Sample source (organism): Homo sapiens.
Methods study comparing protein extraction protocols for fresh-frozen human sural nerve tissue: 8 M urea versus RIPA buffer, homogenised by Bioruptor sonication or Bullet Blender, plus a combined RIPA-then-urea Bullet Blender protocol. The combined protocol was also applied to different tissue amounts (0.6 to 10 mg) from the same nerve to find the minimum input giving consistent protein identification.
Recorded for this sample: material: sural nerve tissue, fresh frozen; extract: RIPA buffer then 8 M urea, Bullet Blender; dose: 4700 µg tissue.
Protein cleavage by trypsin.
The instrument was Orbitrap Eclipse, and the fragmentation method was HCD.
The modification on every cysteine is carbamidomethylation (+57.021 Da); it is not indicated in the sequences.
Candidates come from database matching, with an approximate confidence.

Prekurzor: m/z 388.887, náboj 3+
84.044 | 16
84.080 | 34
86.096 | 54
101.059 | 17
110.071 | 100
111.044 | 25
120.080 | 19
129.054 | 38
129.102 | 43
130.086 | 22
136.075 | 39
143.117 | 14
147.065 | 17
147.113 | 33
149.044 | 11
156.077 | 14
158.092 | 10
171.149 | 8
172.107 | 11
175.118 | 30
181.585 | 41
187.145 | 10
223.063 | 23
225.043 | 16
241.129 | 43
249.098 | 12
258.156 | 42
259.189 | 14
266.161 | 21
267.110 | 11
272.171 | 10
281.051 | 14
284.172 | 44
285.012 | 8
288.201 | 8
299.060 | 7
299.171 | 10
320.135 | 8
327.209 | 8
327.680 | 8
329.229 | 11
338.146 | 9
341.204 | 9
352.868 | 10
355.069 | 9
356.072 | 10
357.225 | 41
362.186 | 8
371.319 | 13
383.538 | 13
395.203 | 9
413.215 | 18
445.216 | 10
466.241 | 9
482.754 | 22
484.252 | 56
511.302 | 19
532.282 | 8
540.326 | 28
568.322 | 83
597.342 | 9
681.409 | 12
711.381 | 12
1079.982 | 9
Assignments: 147.113 = y1, 284.172 = y2, 413.215 = y3, 484.252 = y4, 597.342 = y5, 299.171 = y5^2+, 327.680 = y6^2+, 711.381 = y7, 258.156 = b2, 357.225 = b3, 511.302 = b5, 568.322 = b6, 681.409 = b7, 341.204 = b7^2+, 129.102 = y1-18, 130.086 = y1-17, 266.161 = y2-18, 395.203 = y3-18, 466.241 = y4-18, 241.129 = b2-17, 329.229 = a3, 540.326 = a6, 249.098 = int. EH-18, 267.110 = int. EH, 320.135 = int. AEH-18, 338.146 = int. AEH, 84.044 = E-18 immonium, 84.080 = K-17 immonium, 86.096 = L/I immonium, 110.071 = H immonium
Putative peptide: TRVPGGLAEHK
Est. probability: 0.99
Runners-up: none found
Molecular formula: C50H85N17O15; Bond coverage: 9 of 10; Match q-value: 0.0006; From protein: Decorin (DCN, P07585); Taxon: Homo sapiens; Termini: one end was not made by the enzyme